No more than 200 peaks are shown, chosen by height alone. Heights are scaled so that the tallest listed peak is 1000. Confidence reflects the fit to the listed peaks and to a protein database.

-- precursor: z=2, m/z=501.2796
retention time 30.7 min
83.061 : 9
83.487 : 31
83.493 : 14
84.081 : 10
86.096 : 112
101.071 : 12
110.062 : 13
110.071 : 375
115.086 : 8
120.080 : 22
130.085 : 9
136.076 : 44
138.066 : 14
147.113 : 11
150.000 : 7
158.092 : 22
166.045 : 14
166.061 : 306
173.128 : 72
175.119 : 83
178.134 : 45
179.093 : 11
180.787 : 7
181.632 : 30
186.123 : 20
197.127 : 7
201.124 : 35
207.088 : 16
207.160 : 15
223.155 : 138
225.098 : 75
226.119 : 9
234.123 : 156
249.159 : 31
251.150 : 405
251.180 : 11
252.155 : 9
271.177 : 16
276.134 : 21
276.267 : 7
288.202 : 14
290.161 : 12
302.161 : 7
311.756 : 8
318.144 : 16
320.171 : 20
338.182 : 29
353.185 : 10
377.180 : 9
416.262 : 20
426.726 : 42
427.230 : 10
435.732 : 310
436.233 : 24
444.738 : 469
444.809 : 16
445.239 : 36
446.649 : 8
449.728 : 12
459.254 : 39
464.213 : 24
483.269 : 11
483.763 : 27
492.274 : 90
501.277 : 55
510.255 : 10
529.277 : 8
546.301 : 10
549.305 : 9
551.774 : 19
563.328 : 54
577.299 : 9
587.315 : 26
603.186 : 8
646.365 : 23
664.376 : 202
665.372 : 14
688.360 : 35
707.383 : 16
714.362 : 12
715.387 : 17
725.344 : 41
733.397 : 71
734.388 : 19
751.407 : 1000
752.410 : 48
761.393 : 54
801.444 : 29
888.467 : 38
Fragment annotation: 86.096 -> L/I immonium, 101.071 -> Q immonium, 110.071 -> H immonium, 120.080 -> F immonium, 158.092 -> y(1)-NH3, 175.119 -> y(1), 207.088 -> internal HS-H2O, 223.155 -> a(2), 225.098 -> internal HS, 251.150 -> b(2), 252.155 -> b(2) isotope, 271.177 -> y(2)-NH3, 276.134 -> internal FQ, 288.202 -> y(2), 320.171 -> b(3)-H2O, 338.182 -> b(3), 377.180 -> internal TFQ, 416.262 -> y(3), 435.732 -> y(7)-H2O++, 436.233 -> y(7)-H2O++ isotope, 444.738 -> y(7)++, 445.239 -> y(7)++ isotope, 464.213 -> internal STFQ, 492.274 -> p-H2O++, 501.277 -> p++, 546.301 -> y(4)-NH3, 563.328 -> y(4), 646.365 -> y(5)-H2O, 664.376 -> y(5), 714.362 -> b(6), 733.397 -> y(6)-H2O, 734.388 -> y(6)-NH3, 751.407 -> y(6), 752.410 -> y(6) isotope, 888.467 -> y(7)
What it could be: {"IHSTFQIR": "99%"}
Molecular formula: C45H72N14O12; Error: -0.8 ppm; Explained intensity: 73%; Bond coverage: 7 of 7; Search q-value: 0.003; From protein: Uridine kinase-like protein 4 (UKL4, O65583); Specificity: one end was not made by the enzyme; Order taken from the database: none

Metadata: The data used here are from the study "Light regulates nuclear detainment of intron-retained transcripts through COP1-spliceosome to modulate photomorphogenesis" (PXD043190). Species: Arabidopsis thaliana. The sample: genotype: DCS3 overexpression (HA tag); treatment: immunoprecipitation bait DCS3 (HA tag). Digest: trypsin. Which instrument and fragmentation? Orbitrap Fusion and HCD.